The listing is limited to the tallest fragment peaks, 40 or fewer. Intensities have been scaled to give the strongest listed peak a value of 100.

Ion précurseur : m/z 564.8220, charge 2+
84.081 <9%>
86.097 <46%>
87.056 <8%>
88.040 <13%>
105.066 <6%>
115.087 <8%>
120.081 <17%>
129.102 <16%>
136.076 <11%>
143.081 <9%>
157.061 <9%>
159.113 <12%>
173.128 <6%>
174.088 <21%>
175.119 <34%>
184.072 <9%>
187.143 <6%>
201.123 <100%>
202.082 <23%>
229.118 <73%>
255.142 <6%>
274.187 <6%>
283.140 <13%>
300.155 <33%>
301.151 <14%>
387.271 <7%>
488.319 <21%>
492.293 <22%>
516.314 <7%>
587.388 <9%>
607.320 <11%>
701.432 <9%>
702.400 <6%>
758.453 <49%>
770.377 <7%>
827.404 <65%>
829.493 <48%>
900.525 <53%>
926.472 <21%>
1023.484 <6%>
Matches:
* DLAAGNVTLVR | near certain, 99%
Chemical formula: C48H85N15O16 | Calculated monoisotopic mass: 1127.6299 Da | Mass error: -0.4 ppm | Intensity explained: 62% | Cleavages seen: 9 of 10 | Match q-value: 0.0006 | Protein: Proline--tRNA ligase (proS, Q0RBM4) | Residues: 349-359 | Species: Frankia alni | Residues the ladder does not order: D1-L2
Peak annotations: imm L/I (86.097), imm N (87.056), a1 (88.040), internal-AA-CO (115.087), internal-AA (143.081), y1 (175.119), a2 (201.123), b2 (229.118), y2 (274.187), b3 (300.155), y3 (387.271), y4 (488.319), y5 (587.388), y6 (701.432), y7 (758.453), y8 (829.493), y9 (900.525)

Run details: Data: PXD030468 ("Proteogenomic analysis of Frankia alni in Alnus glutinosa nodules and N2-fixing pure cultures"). Sample: Frankia alni. Sample details: strain: ACN14a. Cleavage enzyme: trypsin. Instrument | Q Exactive HF.